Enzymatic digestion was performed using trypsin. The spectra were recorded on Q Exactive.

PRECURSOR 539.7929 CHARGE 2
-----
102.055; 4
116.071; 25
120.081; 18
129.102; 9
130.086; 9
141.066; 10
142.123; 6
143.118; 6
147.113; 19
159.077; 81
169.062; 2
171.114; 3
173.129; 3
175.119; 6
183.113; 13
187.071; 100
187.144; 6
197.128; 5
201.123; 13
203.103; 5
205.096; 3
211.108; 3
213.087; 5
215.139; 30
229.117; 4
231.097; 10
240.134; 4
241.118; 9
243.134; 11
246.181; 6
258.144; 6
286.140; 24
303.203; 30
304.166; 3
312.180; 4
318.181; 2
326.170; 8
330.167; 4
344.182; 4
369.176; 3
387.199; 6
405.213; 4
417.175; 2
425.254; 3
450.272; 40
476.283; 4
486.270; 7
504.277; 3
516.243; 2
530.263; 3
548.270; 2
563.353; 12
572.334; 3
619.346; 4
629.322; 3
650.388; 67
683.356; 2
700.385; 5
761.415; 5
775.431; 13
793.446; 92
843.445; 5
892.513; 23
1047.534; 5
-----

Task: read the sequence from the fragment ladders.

The neutral mass calculated from the precursor m/z 539.7929 and charge 2+ is 1077.571 Da.

y ladder, read from the C-terminal end, beginning with water plus a proton (19.018):
y1 147.113: +128.095 = K
y2 246.181: +99.068 = V
y3 303.203: +57.022 = G
y4 450.272: +147.069 = F
y5 563.353: +113.081 = L/I
y6 650.388: +87.035 = S
y7 793.446: +143.058 = E(+14.02)
y8 892.513: +99.067 = V
How far from the last y ion to MH+? 186.07 = tentatively W, or A + D, or E + G, order unknown

b series, N-terminal residue first, counted from a proton (1.007):
b(n) 187.071: +186.064 = tentatively W, or A + D, or E + G, order unknown
b(n) 286.140: +99.069 = V

These singly charged ions give only part of the sequence: <gap 186.064>VE[Methyl]SLFGVK. Mass does not tell L from I, so L stands for either.

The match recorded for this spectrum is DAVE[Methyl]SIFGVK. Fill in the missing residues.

186.064: DA, 186.064 by calculation
Whole peptide: calculated 1077.571 Da, measured 1077.571.

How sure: 90%
Peak annotations: 120.081 [immonium F] | 129.102 [y1-H2O] | 130.086 [y1-NH3] | 143.118 [int(AV-CO)] | 147.113 [y1] | 159.077 [a2] | 169.062 [b2-H2O] | 171.114 [int(AV)] | 173.129 [int(SI-CO)] | 183.113 [int(SI-H2O)] | 187.071 [b2] | 201.123 [int(SI)] | 203.103 [int(E[Methyl]S-CO)] | 205.096 [int(FG)] | 213.087 [int(E[Methyl]S-H2O)] | 215.139 [int(VE[Methyl]-CO)] | 231.097 [int(E[Methyl]S)] | 243.134 [int(VE[Methyl])] | 246.181 [y2] | 258.144 [a3] | 286.140 [b3] | 303.203 [y3] | 304.166 [int(FGV)] | 318.181 [int(IFG)] | 326.170 [int(E[Methyl]SI-H2O)] | 330.167 [int(VE[Methyl]S)] | 344.182 [int(E[Methyl]SI)] | 405.213 [int(SIFG)] | 450.272 [y4] | 563.353 [y5] | 650.388 [y6] | 775.431 [y7-H2O] | 793.446 [y7] | 892.513 [y8]